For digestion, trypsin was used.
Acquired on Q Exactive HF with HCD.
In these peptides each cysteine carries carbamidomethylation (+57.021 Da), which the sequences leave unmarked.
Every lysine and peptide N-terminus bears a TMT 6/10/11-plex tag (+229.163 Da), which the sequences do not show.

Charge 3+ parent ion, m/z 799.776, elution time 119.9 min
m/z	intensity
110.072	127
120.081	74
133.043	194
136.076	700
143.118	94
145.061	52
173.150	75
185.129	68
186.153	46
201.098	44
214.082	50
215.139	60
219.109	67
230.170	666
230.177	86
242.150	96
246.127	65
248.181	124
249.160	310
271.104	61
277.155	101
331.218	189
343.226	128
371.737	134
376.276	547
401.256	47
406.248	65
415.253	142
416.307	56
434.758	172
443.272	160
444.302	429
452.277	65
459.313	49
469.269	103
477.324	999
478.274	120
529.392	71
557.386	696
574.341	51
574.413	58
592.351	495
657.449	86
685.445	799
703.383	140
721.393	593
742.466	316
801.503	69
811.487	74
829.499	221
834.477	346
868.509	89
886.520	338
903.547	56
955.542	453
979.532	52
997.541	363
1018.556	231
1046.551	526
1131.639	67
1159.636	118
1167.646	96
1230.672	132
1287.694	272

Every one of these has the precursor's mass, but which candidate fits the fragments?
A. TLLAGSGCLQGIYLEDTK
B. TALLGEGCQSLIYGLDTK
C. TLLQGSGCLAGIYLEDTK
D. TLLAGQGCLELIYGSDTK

TLLQGSGCLAGIYLEDTK (C). A count of matched b and y ions gives 14 for A, 5 for B, 18 for C and 7 for D.

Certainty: firm
Explained peaks:
ion	m/z
y1	376.276
y2	477.324
y3	592.351
y4	721.393
y5	834.477
y6	997.541
y8	1167.646
b1	331.218
b2	444.302
b3	557.386
b4	685.445
b5	742.466
b6	829.499
b7	886.520
b8	1046.551
b9	1159.636
b10	1230.672
b11	1287.694
y2-H2O	459.313
y3-H2O	574.341
y4-H2O	703.383
y6-H2O	979.532
b6-H2O	811.487
b7-H2O	868.509
a2	416.307
a3	529.392
a4	657.449
a6	801.503
a8	1018.556
a9	1131.639
int GS	145.061
int LA	185.129
int LQ	242.150
int IY-CO	249.160
int IY	277.155
C(cam) immonium	133.043
Y immonium	136.076
intact tag	230.170